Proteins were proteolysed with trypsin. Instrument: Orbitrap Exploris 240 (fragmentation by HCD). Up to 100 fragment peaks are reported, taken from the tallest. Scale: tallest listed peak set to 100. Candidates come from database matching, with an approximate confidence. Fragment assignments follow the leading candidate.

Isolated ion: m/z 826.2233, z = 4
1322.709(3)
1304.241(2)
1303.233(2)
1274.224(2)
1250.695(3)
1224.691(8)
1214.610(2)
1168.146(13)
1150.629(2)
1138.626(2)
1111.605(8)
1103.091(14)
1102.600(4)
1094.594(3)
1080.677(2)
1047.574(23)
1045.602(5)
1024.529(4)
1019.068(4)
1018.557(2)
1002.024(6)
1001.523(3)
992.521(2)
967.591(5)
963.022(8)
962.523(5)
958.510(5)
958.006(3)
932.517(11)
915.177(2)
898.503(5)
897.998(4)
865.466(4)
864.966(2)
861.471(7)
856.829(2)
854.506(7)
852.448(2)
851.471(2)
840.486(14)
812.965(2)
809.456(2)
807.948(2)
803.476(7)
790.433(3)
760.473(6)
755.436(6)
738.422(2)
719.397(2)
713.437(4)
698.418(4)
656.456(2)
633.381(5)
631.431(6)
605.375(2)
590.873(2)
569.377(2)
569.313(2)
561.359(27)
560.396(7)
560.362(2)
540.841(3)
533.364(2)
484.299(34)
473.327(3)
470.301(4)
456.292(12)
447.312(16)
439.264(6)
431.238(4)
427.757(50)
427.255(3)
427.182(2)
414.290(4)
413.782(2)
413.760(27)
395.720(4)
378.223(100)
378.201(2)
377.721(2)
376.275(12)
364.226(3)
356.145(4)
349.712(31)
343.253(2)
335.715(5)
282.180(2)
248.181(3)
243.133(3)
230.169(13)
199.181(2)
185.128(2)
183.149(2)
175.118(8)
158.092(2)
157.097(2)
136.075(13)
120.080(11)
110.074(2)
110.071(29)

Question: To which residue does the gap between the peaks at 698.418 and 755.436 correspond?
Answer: Difference 57.018, in line with glycine (G) (residue mass 57.021).

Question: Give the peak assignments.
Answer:
175.118	y1+
456.292	y4+
569.377	y5+
803.476	y7+
932.517	y8+
1045.602	y9+
1322.709	y11+
840.486	y12++
897.998	y13++
962.523	y14++
1019.068	y15++
1047.574	y16++
1111.605	y17++
1168.146	y18++
1224.691	y19++
1274.224	y20++
343.253	b1+
414.290	b2+
561.359	b3+
698.418	b4+
349.712	b4++
755.436	b5+
378.223	b5++
854.506	b6+
427.757	b6++
967.591	b7+
484.299	b7++
1080.677	b8+
540.841	b8++
633.381	b10++
158.092	y1-NH3+
439.264	y4-NH3+
1102.600	y17-H2O++
1103.091	y17-NH3++
533.364	a3+
157.097	GV internal
185.128	AL internal
243.133	LE internal
282.180	LPA internal
110.071	imm. H
120.080	imm. F
136.075	imm. Y
230.169	intact tag
898.503	y13++ M+1
963.022	y14++ M+1

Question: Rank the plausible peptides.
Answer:
1) (tmt)-LAFHGVLLQGLEDK(tmt)NYIESFLPALR | 99%

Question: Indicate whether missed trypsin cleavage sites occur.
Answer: 1: after K14.